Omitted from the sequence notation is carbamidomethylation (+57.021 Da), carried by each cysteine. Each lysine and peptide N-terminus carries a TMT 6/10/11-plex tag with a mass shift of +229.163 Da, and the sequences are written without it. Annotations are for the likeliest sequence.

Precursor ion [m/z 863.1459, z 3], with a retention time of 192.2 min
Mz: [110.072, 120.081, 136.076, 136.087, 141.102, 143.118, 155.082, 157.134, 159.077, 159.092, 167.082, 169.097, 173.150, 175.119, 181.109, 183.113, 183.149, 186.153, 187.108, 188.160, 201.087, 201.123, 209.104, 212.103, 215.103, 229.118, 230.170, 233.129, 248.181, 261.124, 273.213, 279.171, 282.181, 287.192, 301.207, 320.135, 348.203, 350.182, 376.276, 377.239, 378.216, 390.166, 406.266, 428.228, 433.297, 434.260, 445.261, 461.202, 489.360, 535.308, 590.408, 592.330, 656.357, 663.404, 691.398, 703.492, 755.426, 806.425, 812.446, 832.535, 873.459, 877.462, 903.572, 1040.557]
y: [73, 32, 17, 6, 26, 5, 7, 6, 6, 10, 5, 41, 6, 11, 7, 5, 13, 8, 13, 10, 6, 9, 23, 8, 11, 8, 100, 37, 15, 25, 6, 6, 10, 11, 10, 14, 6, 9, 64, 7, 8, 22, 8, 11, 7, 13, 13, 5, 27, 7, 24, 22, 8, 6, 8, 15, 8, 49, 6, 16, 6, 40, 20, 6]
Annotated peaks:
m/z 376.28: y1
m/z 489.36: y2
m/z 590.41: y3
m/z 703.49: y4
m/z 832.54: y5
m/z 903.57: y6
m/z 287.19: b1
m/z 434.26: b2
m/z 535.31: b3
m/z 592.33: b4
m/z 691.40: b5
m/z 806.43: b6
m/z 877.46: b7
m/z 406.27: a2
m/z 663.40: a5
m/z 141.10: int AP-CO
m/z 159.08: int TG
m/z 169.10: int AP
m/z 181.11: int HA-CO
m/z 187.11: int VD-CO
m/z 201.09: int EA
m/z 209.10: int HA
m/z 215.10: int VD
m/z 233.13: int PY-CO
m/z 261.12: int PY
m/z 282.18: int APL
m/z 348.20: int PLH
m/z 390.17: int PYE
m/z 461.20: int APYE
m/z 110.07: H immonium
m/z 120.08: F immonium
m/z 136.08: Y immonium
m/z 230.17: whole tag
Top candidate: GFTGVDAPYEAPLHAELTLK
How sure: very strong
Molecular formula: C114[13C]8H189N25[15N]2O34
Precursor mass error: +2.3 ppm
Explained intensity: 75%
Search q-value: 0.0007
From protein: Adenylyl-sulfate kinase (EHUX00137_LOCUS38871, A0A7S3WZ06)
Residues: 300-319
Observed mass: 2586.416 Da
Order taken from the database: P8-H14

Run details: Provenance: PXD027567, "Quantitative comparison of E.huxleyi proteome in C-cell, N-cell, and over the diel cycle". The sample derives from Emiliania huxleyi. Digestion protease: trypsin. The fragmentation method was HCD, and the measurements were made on Q Exactive HF.